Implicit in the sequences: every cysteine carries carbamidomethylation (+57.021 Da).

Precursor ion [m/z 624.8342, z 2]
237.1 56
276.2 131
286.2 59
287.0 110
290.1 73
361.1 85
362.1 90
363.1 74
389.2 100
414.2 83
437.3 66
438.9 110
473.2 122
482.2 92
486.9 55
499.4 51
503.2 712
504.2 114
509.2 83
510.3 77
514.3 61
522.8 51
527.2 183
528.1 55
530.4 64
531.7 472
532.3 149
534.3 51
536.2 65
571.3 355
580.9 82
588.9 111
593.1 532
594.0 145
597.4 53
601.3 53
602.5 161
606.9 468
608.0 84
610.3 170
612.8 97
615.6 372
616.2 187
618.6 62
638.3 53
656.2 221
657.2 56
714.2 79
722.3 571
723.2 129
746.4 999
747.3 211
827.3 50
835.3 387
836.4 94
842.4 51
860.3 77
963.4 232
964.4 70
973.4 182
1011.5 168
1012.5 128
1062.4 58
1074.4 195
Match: SVVQIEGM(+15.99)LTR (confident)
Precursor error: -0.4 ppm
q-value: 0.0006
From protein: Glycine dehydrogenase (decarboxylating) (gcvP, Q8XD33)
Peptide ends: one end was not made by the enzyme
Order not fixed by the main ion series: S1-V2
Labelled peaks: 276.2 [y2], 286.2 [b3], 362.1 [y6²⁺], 389.2 [y3], 414.2 [b4], 473.2 [y8-H2O²⁺], 482.2 [y8²⁺], 509.2 [b5-H2O], 527.2 [b5], 528.1 [b5 iso1], 531.7 [y9²⁺], 536.2 [y4], 593.1 [y5], 594.0 [y5 iso1], 615.6 [precursor-H2O²⁺], 638.3 [b6-H2O], 656.2 [b6], 657.2 [b6 iso1], 722.3 [y6], 723.2 [y6 iso1], 835.3 [y7], 836.4 [y7 iso1], 842.4 [b8-H2O], 860.3 [b8], 963.4 [y8], 964.4 [y8 iso1], 973.4 [b9], 1062.4 [y9], 1074.4 [b10]

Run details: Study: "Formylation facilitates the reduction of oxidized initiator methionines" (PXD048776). The sample derives from Escherichia coli. Sample conditions: method: C18 nanoLC, Orbitrap Fusion Lumos, positive mode, DDA CID. Digestion: trypsin. The method of fragmentation was CID. Fragment m/z values are accurate only to about 0.5.